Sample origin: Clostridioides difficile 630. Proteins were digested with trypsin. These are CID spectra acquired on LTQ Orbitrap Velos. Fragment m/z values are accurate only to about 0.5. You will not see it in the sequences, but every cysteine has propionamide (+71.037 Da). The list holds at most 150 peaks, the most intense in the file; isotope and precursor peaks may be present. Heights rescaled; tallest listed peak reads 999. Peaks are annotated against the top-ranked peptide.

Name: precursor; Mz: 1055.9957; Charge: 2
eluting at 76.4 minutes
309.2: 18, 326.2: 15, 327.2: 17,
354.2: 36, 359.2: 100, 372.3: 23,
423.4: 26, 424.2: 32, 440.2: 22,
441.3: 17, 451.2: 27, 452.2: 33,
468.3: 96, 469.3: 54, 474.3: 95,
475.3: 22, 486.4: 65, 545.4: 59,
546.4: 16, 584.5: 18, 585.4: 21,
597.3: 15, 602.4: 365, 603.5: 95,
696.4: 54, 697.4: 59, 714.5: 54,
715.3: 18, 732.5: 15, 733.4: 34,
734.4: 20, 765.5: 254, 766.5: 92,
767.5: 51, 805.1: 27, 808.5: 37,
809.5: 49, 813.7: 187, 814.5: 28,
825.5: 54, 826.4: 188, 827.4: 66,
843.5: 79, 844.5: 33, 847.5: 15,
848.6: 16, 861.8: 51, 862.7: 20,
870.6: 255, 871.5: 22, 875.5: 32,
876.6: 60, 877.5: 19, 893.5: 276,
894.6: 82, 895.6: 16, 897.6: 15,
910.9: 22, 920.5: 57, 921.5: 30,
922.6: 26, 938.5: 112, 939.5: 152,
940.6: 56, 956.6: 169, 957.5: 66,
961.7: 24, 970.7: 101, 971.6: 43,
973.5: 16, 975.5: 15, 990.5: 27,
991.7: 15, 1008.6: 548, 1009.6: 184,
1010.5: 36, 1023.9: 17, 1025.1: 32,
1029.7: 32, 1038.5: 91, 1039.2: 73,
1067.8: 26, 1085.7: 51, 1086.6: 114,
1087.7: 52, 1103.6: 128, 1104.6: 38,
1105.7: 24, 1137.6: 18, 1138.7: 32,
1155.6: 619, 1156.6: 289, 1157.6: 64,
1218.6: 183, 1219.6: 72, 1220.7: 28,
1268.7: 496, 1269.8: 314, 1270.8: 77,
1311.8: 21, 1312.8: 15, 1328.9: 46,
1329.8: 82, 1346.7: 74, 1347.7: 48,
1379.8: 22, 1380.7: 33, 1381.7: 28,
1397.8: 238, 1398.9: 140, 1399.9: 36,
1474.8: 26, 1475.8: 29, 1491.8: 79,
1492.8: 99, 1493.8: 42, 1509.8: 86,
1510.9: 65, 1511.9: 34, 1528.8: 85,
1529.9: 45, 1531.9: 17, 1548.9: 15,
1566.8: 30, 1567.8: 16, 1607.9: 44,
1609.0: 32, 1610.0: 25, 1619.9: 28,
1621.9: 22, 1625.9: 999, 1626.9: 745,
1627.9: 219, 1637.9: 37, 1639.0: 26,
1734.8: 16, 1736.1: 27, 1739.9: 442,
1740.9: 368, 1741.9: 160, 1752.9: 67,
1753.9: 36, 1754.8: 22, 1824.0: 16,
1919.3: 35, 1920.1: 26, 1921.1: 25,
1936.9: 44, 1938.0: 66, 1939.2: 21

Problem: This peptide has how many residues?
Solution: The peptide has 19 residues.

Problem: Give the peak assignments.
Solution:
mz,ion
359.2,y3+
474.3,y4+
545.4,y5+
602.4,y6+
765.5,y7+
893.5,y8+
1008.6,y9+
1155.6,y10+
1268.7,y11+
1397.8,y12+
1528.8,y13+
1625.9,y14+
813.7,y14++
1739.9,y15+
870.6,y15++
970.7,y17++
372.3,b4+
486.4,b5+
714.5,b7+
843.5,b8+
956.6,b9+
1103.6,b10+
1218.6,b11+
1346.7,b12+
1509.8,b13+
1566.8,b14+
1637.9,b15+
1752.9,b16+
1936.9,b18+
585.4,y6-NH3+
875.5,y8-H2O+
876.6,y8-NH3+
990.5,y9-H2O+
1137.6,y10-H2O+
1138.7,y10-NH3+
1379.8,y12-H2O+
1380.7,y12-NH3+
1607.9,y14-H2O+
354.2,b4-H2O+
468.3,b5-H2O+
696.4,b7-H2O+
697.4,b7-NH3+
825.5,b8-H2O+
826.4,b8-NH3+
938.5,b9-H2O+
939.5,b9-NH3+
1086.6,b10-NH3+
1329.8,b12-NH3+
1491.8,b13-H2O+
1492.8,b13-NH3+
1734.8,b16-H2O+
475.3,y4+ isotope
546.4,y5+ isotope
603.5,y6+ isotope
715.3,b7+ isotope
766.5,y7+ isotope
827.4,b8-NH3+ isotope
844.5,b8+ isotope
877.5,y8-NH3+ isotope
894.6,y8+ isotope
940.6,b9-NH3+ isotope
957.5,b9+ isotope
991.7,y9-H2O+ isotope
1009.6,y9+ isotope
1087.7,b10-NH3+ isotope
1104.6,b10+ isotope
1156.6,y10+ isotope
1219.6,b11+ isotope
1269.8,y11+ isotope
1347.7,b12+ isotope
1381.7,y12-NH3+ isotope
1398.9,y12+ isotope
1493.8,b13-NH3+ isotope
1529.9,y13+ isotope
1567.8,b14+ isotope
1609.0,y14-H2O+ isotope
1626.9,y14+ isotope
1639.0,b15+ isotope
1740.9,y15+ isotope
1753.9,b16+ isotope
1938.0,b18+ isotope

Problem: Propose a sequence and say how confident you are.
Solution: {"GNTVNPMELFDQYGADALR": 0.99}

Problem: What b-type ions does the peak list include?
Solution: b4, b5, b7, b8, b9, b10, b11, b12, b13, b14, b15, b16 and b18.